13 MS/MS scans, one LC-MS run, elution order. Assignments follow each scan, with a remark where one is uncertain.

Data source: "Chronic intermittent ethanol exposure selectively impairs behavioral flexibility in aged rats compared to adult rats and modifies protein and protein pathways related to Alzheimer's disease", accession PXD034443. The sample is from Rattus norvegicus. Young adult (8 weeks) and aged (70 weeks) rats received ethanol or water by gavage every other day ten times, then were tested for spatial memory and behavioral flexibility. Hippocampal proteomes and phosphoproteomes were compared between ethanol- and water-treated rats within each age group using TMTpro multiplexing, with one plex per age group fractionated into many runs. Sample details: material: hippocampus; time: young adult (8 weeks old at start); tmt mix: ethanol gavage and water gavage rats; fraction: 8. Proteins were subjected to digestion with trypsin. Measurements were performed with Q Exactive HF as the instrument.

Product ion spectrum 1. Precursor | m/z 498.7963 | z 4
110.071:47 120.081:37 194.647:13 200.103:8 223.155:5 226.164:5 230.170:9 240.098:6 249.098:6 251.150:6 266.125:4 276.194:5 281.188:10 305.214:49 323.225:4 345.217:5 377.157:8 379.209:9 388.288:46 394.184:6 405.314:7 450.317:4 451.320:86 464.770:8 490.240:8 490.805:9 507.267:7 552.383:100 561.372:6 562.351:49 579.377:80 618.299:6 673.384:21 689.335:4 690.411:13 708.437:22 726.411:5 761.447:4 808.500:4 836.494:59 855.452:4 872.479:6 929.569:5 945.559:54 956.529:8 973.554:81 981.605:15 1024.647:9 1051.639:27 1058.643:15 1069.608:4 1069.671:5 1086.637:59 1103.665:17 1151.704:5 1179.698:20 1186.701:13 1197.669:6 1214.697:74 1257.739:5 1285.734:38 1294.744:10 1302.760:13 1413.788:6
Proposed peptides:
* K[TMTpro]FQQHIQAQQK[TMTpro]: 85%
* [TMTpro]-KFQQHIQAQQK[TMTpro]: 10%
Fragment annotation for the leading candidate: y1 = 451.320, y1(2+) = 226.164, y2 = 579.377, b3 = 708.437, b4 = 836.494, b5 = 973.554, b6 = 1086.637, b7 = 1214.697, b8 = 1285.734, b9 = 1413.788, y2-H2O = 561.372, y2-NH3 = 562.351, y3-NH3 = 690.411, y4-NH3 = 761.447, b5-NH3 = 956.529, b6-NH3 = 1069.608, b7-NH3 = 1197.669, a1 = 405.314, a2 = 552.383, a4 = 808.500, a5 = 945.559, a6 = 1058.643, a7 = 1186.701, a8 = 1257.739, internal QA = 200.103, internal HI-CO = 223.155, internal HI = 251.150, internal QH = 266.125, internal QHI = 379.209, internal QQH = 394.184, internal QQHI = 507.267, imm. H = 110.071, imm. F = 120.081, whole tag = 305.214

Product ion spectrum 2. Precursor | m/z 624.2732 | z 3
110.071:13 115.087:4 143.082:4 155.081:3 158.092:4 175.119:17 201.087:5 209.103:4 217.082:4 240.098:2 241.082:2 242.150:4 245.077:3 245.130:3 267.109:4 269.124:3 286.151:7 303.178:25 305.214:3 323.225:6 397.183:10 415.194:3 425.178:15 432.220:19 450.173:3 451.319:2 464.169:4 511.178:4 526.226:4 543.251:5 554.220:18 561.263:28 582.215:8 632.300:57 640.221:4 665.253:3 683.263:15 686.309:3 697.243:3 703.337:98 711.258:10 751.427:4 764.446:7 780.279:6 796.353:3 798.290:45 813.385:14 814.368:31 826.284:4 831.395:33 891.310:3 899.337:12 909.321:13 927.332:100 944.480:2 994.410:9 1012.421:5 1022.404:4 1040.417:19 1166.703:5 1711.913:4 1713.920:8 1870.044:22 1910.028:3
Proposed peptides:
* TDAHEEDELQAAEEQR: 99%
Fragment annotation: y1 = 175.119, y2 = 303.178, y3 = 432.220, y4 = 561.263, y5 = 632.300, y6 = 703.337, y7 = 831.395, y8 = 944.480, b2 = 217.082, b4 = 425.178, b5 = 554.220, b6 = 683.263, b7 = 798.290, b8 = 927.332, b8(2+) = 464.169, b9 = 1040.417, y1-NH3 = 158.092, y2-NH3 = 286.151, y3-NH3 = 415.194, y4-H2O = 543.251, y6-NH3 = 686.309, y7-H2O = 813.385, y7-NH3 = 814.368, b6-H2O = 665.253, b7-H2O = 780.279, b8-H2O = 909.321, b9-H2O = 1022.404, a4 = 397.183, a5 = 526.226, a8 = 899.337, a9 = 1012.421, internal AA-CO = 115.087, internal AA = 143.082, internal AE = 201.087, internal AH = 209.103, internal LQ = 242.150, internal ED = 245.077, internal HE = 267.109, internal HEED = 511.178, imm. H = 110.071

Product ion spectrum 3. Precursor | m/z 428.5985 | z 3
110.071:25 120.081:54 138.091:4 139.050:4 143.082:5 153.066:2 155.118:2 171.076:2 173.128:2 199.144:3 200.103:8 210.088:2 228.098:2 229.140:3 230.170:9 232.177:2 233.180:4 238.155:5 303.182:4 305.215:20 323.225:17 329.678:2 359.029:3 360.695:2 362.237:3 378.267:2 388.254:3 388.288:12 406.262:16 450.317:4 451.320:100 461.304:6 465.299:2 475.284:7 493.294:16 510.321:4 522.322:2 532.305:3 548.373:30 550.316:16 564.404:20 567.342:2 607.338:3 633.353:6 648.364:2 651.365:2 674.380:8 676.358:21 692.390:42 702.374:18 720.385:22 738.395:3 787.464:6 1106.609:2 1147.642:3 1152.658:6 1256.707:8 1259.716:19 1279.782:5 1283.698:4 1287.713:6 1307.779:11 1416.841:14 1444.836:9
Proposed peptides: unidentified

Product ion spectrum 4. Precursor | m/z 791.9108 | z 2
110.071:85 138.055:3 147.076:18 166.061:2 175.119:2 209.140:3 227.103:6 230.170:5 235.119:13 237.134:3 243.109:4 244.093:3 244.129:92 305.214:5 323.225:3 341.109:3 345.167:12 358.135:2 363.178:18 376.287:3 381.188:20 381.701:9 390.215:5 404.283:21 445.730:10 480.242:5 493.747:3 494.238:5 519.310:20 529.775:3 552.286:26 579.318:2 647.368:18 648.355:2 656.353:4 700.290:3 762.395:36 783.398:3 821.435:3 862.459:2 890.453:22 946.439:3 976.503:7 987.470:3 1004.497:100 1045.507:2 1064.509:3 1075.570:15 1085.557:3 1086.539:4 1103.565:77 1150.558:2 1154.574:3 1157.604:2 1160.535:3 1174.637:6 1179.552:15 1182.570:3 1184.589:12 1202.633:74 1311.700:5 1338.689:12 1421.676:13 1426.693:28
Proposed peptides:
* [TMTpro]-VDQDQNVVHPQ: 99%
Fragment annotation: y1 = 147.076, y2 = 244.129, y3 = 381.188, y9 = 1064.509, b1 = 404.283, b2 = 519.310, b3 = 647.368, b4 = 762.395, b5 = 890.453, b6 = 1004.497, b7 = 1103.565, b8 = 1202.633, y2-NH3 = 227.103, y3-H2O = 363.178, b6-NH3 = 987.470, b7-H2O = 1085.557, b7-NH3 = 1086.539, a1 = 376.287, a5 = 862.459, a6 = 976.503, a7 = 1075.570, a8 = 1174.637, p-NH3(2+) = 783.398, internal VH-CO = 209.140, internal HP = 235.119, internal VH = 237.134, internal QN = 243.109, internal DQ = 244.093, internal DQN = 358.135, imm. H = 110.071, whole tag = 305.214

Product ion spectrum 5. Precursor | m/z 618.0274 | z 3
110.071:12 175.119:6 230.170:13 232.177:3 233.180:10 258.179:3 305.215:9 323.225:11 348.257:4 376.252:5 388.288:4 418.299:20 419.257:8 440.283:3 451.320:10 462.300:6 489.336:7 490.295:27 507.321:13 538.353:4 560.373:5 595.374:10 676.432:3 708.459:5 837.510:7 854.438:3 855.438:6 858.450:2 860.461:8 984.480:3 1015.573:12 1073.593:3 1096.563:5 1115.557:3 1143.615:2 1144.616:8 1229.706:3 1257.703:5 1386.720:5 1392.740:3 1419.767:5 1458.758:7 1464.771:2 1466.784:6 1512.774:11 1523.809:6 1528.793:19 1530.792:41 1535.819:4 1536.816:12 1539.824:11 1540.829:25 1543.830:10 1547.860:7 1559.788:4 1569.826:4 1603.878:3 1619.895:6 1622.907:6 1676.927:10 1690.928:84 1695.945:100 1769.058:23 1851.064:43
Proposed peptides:
* [TMTpro]-K[TMTpro]M[Dioxidation]DELGSK[TMTpro]: 40%
Fragment annotation: y1 = 451.320, y2 = 538.353, y3 = 595.374, y4 = 708.459, y5(2+) = 419.257, y7 = 1115.557, b3 = 1015.573, b4 = 1144.616, b5 = 1257.703, a5 = 1229.706, whole tag = 305.215

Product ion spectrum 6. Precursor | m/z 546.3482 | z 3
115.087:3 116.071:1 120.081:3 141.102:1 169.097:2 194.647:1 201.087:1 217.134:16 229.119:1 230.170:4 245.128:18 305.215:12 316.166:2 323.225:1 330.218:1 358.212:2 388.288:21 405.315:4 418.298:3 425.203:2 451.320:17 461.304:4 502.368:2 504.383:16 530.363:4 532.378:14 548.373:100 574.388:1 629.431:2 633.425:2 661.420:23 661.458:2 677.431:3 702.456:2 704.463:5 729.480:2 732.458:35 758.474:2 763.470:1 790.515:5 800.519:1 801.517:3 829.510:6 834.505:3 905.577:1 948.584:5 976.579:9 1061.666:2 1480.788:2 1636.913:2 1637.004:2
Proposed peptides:
* K[TMTpro]VEAPFIPK[TMTpro]: 95%
Fragment annotation: y1 = 451.320, y2 = 548.373, y3 = 661.458, y5 = 905.577, b2 = 532.378, b3 = 661.420, b4 = 732.458, b5 = 829.510, b6 = 976.579, y2-H2O = 530.363, y4-H2O = 790.515, a1 = 405.315, a2 = 504.383, a3 = 633.425, a4 = 704.463, a5 = 801.517, a6 = 948.584, internal AP-CO = 141.102, internal AP = 169.097, internal EA = 201.087, internal PF-CO = 217.134, internal VE = 229.119, internal PF = 245.128, internal APF = 316.166, internal PFI = 358.212, imm. F = 120.081, whole tag = 305.215

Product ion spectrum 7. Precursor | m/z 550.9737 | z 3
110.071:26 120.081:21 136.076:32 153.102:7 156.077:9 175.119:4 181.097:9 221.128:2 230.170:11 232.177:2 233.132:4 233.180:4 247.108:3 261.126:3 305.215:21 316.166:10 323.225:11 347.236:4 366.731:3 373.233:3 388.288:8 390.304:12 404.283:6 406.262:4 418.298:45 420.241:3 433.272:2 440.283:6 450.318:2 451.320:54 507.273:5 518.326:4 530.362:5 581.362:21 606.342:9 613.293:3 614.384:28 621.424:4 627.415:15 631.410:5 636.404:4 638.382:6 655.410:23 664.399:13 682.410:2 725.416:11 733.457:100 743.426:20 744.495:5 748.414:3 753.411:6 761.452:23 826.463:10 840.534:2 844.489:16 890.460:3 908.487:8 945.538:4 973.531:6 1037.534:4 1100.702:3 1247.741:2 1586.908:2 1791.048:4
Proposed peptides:
* [TMTpro]-IYT[Dehydrated]PM[Oxidation]EYK[TMTpro]: 80%
Fragment annotation: y1 = 451.320, y2 = 614.384, y3 = 743.426, y4 = 890.460, b1 = 418.298, b2 = 581.362, b3 = 664.399, b4 = 761.452, b5 = 908.487, b6 = 1037.534, y3-H2O = 725.416, y4-CH4SO = 826.463, b5-CH4SO = 844.489, b6-CH4SO = 973.531, a1 = 390.304, a3 = 636.404, a4 = 733.457, imm. Y = 136.076, whole tag = 305.215

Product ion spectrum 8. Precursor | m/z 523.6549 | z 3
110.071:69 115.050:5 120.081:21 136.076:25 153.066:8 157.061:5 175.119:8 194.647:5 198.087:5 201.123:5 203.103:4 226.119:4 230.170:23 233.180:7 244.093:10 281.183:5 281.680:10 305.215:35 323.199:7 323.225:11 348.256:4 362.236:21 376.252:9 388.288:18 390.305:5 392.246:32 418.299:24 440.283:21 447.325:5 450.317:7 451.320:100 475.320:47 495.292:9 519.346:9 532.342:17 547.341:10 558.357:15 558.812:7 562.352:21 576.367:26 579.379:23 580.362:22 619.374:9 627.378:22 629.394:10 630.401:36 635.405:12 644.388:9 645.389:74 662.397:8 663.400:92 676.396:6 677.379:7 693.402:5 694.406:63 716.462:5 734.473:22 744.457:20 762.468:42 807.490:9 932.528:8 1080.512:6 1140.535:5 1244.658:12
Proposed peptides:
* [TMTpro]-GLTSVIN[Deamidated]QK[TMTpro]: 85%
* [TMTpro]-GLTSVINQ[Deamidated]K[TMTpro]: 10%
Fragment annotation for the leading candidate: y1 = 451.320, y2 = 579.379, y3 = 694.406, y4 = 807.490, b1 = 362.236, b2 = 475.320, b3 = 576.367, b4 = 663.400, b5 = 762.468, y2-NH3 = 562.352, y2-NH3(2+) = 281.680, y3-H2O = 676.396, y3-NH3 = 677.379, b3-H2O = 558.357, b4-H2O = 645.389, b5-H2O = 744.457, a2 = 447.325, a4 = 635.405, a5 = 734.473, internal N[Deamidated]Q = 244.093, whole tag = 305.215

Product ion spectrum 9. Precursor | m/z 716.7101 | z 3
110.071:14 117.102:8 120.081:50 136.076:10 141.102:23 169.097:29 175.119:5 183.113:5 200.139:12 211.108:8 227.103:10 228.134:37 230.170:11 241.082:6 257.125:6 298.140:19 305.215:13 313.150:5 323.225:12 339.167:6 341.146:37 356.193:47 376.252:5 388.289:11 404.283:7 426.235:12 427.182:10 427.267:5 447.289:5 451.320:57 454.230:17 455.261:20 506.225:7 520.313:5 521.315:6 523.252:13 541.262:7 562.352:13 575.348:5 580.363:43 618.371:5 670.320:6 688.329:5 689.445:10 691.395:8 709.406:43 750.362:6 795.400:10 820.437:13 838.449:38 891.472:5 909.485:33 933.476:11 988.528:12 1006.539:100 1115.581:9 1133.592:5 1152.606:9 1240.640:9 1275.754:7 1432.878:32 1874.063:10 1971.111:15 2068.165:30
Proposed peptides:
* VQQVPENISFPAEEEK[TMTpro]: 99%
Fragment annotation: y1 = 451.320, y2 = 580.363, y3 = 709.406, y4 = 838.449, y5 = 909.485, y6 = 1006.539, y8 = 1240.640, b2 = 228.134, b3 = 356.193, b4 = 455.261, b7 = 795.400, y2-H2O = 562.352, y3-H2O = 691.395, y4-H2O = 820.437, y6-H2O = 988.528, b2-NH3 = 211.108, b3-NH3 = 339.167, a2 = 200.139, a4 = 427.267, internal PA-CO = 141.102, internal PA = 169.097, internal PE = 227.103, internal QQ = 257.125, internal PAE = 298.140, internal PEN = 341.146, internal PAEE = 427.182, internal QVPE = 454.230, internal PENIS = 541.262, internal PENISF = 688.329, imm. F = 120.081, whole tag = 305.215

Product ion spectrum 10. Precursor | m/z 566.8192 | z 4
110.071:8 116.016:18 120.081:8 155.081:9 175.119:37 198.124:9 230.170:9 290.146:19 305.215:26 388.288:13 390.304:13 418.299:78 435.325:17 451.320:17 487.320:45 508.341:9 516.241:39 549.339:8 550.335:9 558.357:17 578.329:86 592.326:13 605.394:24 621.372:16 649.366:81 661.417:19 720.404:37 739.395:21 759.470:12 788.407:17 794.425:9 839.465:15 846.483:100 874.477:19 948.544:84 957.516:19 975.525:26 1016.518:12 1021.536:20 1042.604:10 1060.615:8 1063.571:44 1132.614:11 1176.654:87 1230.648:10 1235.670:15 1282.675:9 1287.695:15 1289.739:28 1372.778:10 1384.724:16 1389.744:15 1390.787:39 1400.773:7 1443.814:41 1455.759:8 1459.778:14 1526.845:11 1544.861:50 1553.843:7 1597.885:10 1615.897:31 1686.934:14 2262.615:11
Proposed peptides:
* [TMTpro]-LC[Carbamidomethyl]AATAT[Dehydrated]ILDK[TMTpro]PEDR: 45%
* [TMTpro]-LC[Carbamidomethyl]AAT[Dehydrated]ATILDK[TMTpro]PEDR: 40%
Fragment annotation for the leading candidate: y1 = 175.119, y2 = 290.146, y4 = 516.241, y5 = 948.544, y6 = 1063.571, y7 = 1176.654, y8 = 1289.739, y9 = 1372.778, y10 = 1443.814, y11 = 1544.861, y12 = 1615.897, y13 = 1686.934, b1 = 418.299, b2 = 578.329, b3 = 649.366, b4 = 720.404, b7 = 975.525, y11-H2O = 1526.845, y12-H2O = 1597.885, b6-H2O = 874.477, b7-H2O = 957.516, a1 = 390.304, a2 = 550.335, a3 = 621.372, internal AT[Dehydrated] = 155.081, internal LDK[TMTpro] = 661.417, whole tag = 305.215

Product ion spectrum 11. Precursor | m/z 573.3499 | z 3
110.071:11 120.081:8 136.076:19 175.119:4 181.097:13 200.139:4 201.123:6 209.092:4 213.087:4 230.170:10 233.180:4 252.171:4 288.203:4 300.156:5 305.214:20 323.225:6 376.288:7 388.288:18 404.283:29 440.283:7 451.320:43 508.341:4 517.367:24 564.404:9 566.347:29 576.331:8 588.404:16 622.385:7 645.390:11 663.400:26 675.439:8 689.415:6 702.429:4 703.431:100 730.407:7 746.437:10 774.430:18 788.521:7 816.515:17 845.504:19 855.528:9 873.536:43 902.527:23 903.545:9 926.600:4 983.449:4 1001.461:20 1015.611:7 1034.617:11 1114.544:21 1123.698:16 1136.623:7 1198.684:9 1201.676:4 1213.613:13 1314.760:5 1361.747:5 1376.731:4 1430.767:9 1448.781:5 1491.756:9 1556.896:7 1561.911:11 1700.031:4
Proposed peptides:
* [TMTpro]-VLADLGVT[Dehydrated]PDK[TMTpro]: 90%
Fragment annotation: y1 = 451.320, y2 = 566.347, y3 = 663.400, y4 = 746.437, y5 = 845.504, y6 = 902.527, y7 = 1015.611, y9 = 1201.676, y10 = 1314.760, b1 = 404.283, b2 = 517.367, b3 = 588.404, b4 = 703.431, b5 = 816.515, b6 = 873.536, y3-H2O = 645.390, b6-H2O = 855.528, a1 = 376.288, a4 = 675.439, a5 = 788.521, internal T[Dehydrated]P = 181.097, internal PD = 213.087, internal LAD = 300.156, whole tag = 305.214

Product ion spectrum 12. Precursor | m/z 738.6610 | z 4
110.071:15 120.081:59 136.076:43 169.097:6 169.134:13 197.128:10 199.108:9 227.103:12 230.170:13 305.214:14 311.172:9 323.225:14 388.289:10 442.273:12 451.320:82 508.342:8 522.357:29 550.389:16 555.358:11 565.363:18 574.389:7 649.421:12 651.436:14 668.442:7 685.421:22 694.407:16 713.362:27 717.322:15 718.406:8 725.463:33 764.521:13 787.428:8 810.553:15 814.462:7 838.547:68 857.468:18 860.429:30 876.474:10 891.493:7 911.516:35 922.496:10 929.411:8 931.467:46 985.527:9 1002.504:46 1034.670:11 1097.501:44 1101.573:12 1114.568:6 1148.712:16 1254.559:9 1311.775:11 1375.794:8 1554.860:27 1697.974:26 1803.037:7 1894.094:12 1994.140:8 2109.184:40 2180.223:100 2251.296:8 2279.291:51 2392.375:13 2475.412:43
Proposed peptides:
* [TMTpro]-HILGIPVNYQDVASIDPEYAK[TMTpro] with an M+1 precursor: 99%
Fragment annotation: y1 = 451.320, y2 = 522.357, y3 = 685.421, y4 = 814.462, y5 = 911.516, b1 = 442.273, b2 = 555.358, b3 = 668.442, b4 = 725.463, b5 = 838.547, b7 = 1034.670, b8 = 1148.712, b9 = 1311.775, b11 = 1554.860, a5 = 810.553, internal PVN = 311.172, internal PVNYQD = 717.322, imm. H = 110.071, imm. Y = 136.076, whole tag = 305.214

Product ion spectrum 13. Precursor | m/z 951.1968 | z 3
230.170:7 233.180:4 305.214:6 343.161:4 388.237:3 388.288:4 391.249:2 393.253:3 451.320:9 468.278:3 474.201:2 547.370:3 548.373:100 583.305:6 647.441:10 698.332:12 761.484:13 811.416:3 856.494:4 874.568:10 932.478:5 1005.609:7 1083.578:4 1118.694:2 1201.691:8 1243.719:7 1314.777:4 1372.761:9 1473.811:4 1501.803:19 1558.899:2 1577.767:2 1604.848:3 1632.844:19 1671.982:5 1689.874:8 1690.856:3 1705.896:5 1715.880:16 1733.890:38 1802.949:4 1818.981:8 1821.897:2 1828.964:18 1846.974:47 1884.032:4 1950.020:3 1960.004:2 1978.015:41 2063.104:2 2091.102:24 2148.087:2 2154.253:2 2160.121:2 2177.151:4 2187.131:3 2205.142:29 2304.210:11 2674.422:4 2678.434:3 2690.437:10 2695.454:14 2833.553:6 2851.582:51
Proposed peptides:
* [TMTpro]-YDDLK[TMTpro]EEMTLMLNVPK[TMTpro]: 99%
Fragment annotation: y1 = 451.320, y2 = 548.373, y3 = 647.441, y4 = 761.484, y5 = 874.568, y6 = 1005.609, y7 = 1118.694, y13 = 2154.253, b1 = 468.278, b2 = 583.305, b3 = 698.332, b4 = 811.416, b5 = 1243.719, b6 = 1372.761, b7 = 1501.803, b8 = 1632.844, b9 = 1733.890, b10 = 1846.974, b11 = 1978.015, b12 = 2091.102, b13 = 2205.142, b14 = 2304.210, b9-H2O = 1715.880, b10-H2O = 1828.964, b11-H2O = 1960.004, b13-H2O = 2187.131, a7 = 1473.811, a8 = 1604.848, a9 = 1705.896, a10 = 1818.981, a11 = 1950.020, a12 = 2063.104, a13 = 2177.151, p = 2851.582, whole tag = 305.214